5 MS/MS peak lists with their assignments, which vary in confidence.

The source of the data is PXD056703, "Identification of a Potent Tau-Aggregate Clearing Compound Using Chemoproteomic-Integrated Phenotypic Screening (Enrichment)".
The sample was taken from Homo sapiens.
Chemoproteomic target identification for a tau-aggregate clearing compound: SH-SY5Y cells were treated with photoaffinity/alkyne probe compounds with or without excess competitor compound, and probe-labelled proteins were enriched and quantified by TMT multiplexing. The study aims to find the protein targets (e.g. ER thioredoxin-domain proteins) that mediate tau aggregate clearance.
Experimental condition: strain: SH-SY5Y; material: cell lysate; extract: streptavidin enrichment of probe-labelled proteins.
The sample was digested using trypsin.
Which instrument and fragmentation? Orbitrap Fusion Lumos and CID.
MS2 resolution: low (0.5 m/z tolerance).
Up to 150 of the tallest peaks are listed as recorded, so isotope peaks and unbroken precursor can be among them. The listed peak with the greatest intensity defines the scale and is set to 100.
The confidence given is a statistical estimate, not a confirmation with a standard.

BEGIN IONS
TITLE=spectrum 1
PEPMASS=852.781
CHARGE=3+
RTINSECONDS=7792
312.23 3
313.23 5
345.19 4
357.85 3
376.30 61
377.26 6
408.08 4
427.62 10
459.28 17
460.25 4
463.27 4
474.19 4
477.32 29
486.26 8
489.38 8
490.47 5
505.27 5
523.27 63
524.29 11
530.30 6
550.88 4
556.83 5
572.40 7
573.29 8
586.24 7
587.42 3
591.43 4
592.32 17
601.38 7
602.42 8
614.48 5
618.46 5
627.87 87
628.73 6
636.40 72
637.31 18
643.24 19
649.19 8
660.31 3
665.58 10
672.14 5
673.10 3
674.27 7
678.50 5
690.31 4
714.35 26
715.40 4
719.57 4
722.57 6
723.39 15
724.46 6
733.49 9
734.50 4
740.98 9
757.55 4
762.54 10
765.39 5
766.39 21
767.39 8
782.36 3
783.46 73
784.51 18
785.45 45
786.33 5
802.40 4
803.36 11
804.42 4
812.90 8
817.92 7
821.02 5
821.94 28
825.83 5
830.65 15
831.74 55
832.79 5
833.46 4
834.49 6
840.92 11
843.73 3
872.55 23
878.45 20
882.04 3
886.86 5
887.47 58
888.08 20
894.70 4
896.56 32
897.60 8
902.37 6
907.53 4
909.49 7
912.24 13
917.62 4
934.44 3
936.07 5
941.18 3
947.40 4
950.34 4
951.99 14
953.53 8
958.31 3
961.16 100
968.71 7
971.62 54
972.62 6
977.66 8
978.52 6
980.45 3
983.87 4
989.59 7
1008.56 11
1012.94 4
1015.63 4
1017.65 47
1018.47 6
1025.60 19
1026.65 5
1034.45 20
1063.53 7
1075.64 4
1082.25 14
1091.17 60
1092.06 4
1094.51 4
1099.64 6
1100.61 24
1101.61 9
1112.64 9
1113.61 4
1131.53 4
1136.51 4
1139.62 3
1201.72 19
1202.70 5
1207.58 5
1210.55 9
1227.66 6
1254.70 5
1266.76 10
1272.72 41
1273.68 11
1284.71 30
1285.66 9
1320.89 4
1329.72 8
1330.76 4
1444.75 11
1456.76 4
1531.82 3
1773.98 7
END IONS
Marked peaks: b1 = 345.19, y1 = 376.30, y1+i = 377.26, y2 = 523.27, y2+i = 524.29, b3 = 530.30, b10-H2O(2+) = 592.32, b10(2+) = 601.38, b11-H2O(2+) = 627.87, y3 = 636.40, y3+i = 637.31, b4 or y9(2+) = 643.24, b12(2+) = 665.58, y10(2+) = 678.50, b5 = 714.35, b5+i = 715.40, b14(2+) or y4-NH3 = 766.39, y4 = 783.46, y4+i = 784.51, b6 = 785.45, b6+i = 786.33, b15-H2O(2+) = 821.94, b7 = 872.55, b16(2+) = 887.47, y5 = 896.56, y5+i = 897.60, b17-H2O(2+) = 951.99, b8-H2O = 953.53, b17(2+) = 961.16, b8 = 971.62, b8+i = 972.62, y6-NH3 or b18-H2O(2+) = 1008.56, b18(2+) = 1017.65, y6 = 1025.60, y6+i = 1026.65, b19-H2O(2+) = 1082.25, b19(2+) = 1091.17, b9 = 1100.61, b9+i = 1101.61, y7 = 1112.64, y7+i = 1113.61, b10 = 1201.72, b10+i = 1202.70, y8-NH3 = 1210.55, y8 = 1227.66, b11-H2O = 1254.70, y9-H2O = 1266.76, b11 = 1272.72, b11+i = 1273.68, y9 = 1284.71, y9+i = 1285.66, b12 = 1329.72, b12+i = 1330.76, b13 = 1444.75, y11 = 1456.76, b14 = 1531.82, b16 = 1773.98
Interpretation: [+229.1629]-N[+0.9840]GQLAASVETAGDSELFLM[+15.9949]K[+229.1629]
ID confidence: good
Other possibilities: [+229.1629]-NGQ[+0.9840]LAASVETAGDSELFLM[+15.9949]K[+229.1629] [speculative]
Order not shown by the fragments: G2-Q3, L4-A5

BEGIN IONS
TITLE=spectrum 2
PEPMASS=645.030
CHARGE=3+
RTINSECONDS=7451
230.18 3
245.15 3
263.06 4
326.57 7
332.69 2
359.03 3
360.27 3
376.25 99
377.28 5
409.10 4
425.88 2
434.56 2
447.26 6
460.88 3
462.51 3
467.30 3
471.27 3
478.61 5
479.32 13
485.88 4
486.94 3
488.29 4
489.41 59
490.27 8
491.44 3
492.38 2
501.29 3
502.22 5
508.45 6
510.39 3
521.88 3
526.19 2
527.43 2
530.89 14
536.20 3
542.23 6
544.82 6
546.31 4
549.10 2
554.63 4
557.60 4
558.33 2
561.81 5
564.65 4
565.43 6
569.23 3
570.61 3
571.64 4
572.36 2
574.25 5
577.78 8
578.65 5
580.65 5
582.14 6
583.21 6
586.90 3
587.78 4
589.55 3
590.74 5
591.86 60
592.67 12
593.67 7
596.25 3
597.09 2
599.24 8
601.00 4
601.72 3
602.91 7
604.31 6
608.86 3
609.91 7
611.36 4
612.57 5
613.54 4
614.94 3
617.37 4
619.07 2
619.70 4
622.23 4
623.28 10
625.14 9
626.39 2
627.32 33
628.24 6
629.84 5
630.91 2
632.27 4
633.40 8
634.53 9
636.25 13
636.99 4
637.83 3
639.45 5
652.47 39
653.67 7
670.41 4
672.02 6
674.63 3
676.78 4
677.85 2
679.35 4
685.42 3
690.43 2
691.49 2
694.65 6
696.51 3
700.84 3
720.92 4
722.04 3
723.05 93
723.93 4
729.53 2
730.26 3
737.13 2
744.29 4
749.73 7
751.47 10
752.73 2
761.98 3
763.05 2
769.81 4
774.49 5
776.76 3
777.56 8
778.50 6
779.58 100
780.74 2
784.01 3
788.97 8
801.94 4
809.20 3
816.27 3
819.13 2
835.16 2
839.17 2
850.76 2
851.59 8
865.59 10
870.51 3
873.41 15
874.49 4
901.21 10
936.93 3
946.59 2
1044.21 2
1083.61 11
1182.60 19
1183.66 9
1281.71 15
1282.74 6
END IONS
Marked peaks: a3 = 230.18, y1 = 376.25, y1+i = 377.28, y2 = 489.41, y2+i = 490.27, y7(2+) = 530.89, b11(2+) = 591.86, b6-H2O = 627.32, b6-H2O+i = 628.24, y3-H2O = 634.53, y3 = 652.47, y3+i = 653.67, b13(2+) = 723.05, y4 = 751.47, b14(2+) = 779.58, b8 = 873.41, b8+i = 874.49, b10 = 1083.61, b11 = 1182.60, b11+i = 1183.66, b12 = 1281.71, b12+i = 1282.74
Interpretation: VASEEEEVPLVVYLK[+229.1629]
ID confidence: firm
Order not shown by the fragments: V1-V8, P9-L10

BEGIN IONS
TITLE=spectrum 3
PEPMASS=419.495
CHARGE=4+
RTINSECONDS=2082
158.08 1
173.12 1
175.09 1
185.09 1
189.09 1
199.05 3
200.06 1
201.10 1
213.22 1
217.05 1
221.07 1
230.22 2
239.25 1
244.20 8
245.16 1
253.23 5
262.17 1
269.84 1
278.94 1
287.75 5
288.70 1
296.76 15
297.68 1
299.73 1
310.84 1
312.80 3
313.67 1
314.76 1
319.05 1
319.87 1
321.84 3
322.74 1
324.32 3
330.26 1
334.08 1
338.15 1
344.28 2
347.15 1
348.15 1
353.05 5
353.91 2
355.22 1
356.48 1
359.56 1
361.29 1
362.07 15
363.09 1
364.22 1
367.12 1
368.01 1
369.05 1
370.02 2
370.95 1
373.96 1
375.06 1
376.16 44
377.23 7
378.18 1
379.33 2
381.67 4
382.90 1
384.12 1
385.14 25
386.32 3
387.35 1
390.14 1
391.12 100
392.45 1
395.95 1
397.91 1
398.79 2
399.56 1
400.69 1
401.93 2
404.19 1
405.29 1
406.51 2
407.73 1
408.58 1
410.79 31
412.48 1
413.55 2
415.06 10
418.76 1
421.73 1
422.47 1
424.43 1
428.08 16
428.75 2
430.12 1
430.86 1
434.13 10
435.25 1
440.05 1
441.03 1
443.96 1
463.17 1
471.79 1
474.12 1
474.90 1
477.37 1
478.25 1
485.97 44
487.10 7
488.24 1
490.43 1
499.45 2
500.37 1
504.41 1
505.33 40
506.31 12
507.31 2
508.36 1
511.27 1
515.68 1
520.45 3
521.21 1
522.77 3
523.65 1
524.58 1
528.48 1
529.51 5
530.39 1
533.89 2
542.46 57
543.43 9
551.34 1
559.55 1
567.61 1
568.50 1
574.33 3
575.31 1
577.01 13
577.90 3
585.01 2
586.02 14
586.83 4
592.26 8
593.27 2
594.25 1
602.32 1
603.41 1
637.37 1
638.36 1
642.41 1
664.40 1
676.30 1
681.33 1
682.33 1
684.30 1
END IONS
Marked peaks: y3(2+) = 296.76, b7(3+) = 362.07, y1 = 376.16, y1+i = 377.23, y8(3+) or b8(3+) = 391.12, precursor-H2O(4+) = 415.06, b9(3+) or y9-H2O(3+) = 434.13, b6(2+) = 485.97, y2 or b2 = 505.33, b7(2+) = 542.46, y3-H2O = 574.33, y3-H2O+i = 575.31, b8-H2O(2+) or y8-H2O(2+) = 577.01, y8(2+) or b8(2+) = 586.02, y3 = 592.26, y3+i = 593.27
Interpretation: [+229.1629]-KFHEAQLSEK[+229.1629]
ID confidence: tentative
Other possibilities: K[+229.1629]FHEAQLSEK[+229.1629] [speculative]

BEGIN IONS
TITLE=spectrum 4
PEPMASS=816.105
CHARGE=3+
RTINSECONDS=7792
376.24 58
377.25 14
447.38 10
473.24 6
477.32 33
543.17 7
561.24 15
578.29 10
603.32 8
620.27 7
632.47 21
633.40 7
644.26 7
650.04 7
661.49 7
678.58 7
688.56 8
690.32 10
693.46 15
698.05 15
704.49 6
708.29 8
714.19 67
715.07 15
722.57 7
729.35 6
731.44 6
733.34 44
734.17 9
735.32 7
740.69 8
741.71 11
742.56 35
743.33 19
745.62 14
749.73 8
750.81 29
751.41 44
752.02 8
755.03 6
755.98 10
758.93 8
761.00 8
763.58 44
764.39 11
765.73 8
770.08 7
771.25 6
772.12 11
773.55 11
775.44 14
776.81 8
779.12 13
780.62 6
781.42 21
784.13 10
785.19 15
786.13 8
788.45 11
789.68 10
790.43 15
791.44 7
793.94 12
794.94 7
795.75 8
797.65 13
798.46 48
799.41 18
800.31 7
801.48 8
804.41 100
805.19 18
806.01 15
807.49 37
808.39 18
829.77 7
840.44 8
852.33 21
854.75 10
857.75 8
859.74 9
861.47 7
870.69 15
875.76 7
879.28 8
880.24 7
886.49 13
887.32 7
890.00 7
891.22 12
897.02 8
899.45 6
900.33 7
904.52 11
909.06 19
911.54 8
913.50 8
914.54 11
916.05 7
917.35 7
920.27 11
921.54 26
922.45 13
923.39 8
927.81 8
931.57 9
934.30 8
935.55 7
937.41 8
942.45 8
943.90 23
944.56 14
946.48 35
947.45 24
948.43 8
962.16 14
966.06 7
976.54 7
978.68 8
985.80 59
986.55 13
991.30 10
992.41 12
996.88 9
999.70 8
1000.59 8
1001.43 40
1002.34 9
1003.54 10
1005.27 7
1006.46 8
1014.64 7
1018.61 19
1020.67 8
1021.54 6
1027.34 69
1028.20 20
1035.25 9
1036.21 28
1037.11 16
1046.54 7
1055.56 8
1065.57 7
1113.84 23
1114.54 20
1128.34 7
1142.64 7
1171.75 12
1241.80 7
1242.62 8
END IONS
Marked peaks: y1 = 376.24, y2 = 477.32, b6 = 561.24, y3 = 578.29, y4 = 693.46, b14(2+) = 714.19, y12(2+) = 751.41, b15(2+) = 763.58, y5-H2O or a8 = 790.43, y6 = 921.54, y6+i = 922.45, b9 = 946.48, b9+i = 947.45, b19(2+) = 985.80, y7 = 1020.67, y7+i = 1021.54, b11 = 1142.64, b12 = 1241.80
Interpretation: ASAFALQEQPVVNAVIDDTTK[+229.1629]
ID confidence: firm
Order not shown by the fragments: A1-L6, Q7-Q9, P10-V11, N13-A14, I16-D17

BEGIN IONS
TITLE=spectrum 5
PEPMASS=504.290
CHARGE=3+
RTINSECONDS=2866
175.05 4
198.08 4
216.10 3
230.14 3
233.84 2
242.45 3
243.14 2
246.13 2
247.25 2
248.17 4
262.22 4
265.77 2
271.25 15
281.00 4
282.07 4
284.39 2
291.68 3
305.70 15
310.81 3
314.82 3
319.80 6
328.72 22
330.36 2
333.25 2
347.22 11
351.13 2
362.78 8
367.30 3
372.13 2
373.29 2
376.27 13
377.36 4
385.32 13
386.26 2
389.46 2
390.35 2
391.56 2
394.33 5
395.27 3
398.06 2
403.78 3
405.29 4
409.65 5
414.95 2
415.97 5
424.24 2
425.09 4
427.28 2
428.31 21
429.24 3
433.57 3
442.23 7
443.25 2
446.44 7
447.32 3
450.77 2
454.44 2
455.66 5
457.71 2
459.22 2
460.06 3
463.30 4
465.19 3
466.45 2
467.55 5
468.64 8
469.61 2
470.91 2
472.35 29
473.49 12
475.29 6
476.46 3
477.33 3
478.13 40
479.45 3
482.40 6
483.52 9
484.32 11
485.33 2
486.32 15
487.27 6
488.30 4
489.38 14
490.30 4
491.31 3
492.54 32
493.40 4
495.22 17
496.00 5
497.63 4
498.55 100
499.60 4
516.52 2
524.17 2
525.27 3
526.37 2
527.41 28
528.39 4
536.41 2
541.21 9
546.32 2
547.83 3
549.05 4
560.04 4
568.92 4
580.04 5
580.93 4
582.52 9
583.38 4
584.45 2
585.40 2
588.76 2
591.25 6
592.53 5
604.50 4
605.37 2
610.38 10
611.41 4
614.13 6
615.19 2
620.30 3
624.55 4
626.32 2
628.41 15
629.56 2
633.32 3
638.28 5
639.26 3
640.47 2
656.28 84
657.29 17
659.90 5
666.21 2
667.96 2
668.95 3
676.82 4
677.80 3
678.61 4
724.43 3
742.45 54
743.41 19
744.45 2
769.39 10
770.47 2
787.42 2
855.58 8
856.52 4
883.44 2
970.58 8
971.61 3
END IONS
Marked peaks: y2 = 246.13, y5(2+) = 271.25, y6(2+) = 328.72, y3 = 347.22, y7-H2O(2+) = 376.27, y7(2+) = 385.32, b2 = 428.31, b2+i = 429.24, y4 = 484.32, y4+i = 485.33, y9(2+) = 492.54, precursor-H2O(3+) = 498.55, b3 = 527.41, b3+i = 528.39, y5 = 541.21, b4-H2O = 610.38, b4-H2O+i = 611.41, b4 = 628.41, b4+i = 629.56, y6 = 656.28, y6+i = 657.29, b5 = 742.45, b5+i = 743.41, y7 = 769.39, y7+i = 770.47, b6 = 855.58, b6+i = 856.52, y8 = 883.44, b7 = 970.58, b7+i = 971.61
Interpretation: [+229.1629]-VVVTNLN[+0.9840]GHTAR
ID confidence: firm
Order not shown by the fragments: V1-V2, A11-R12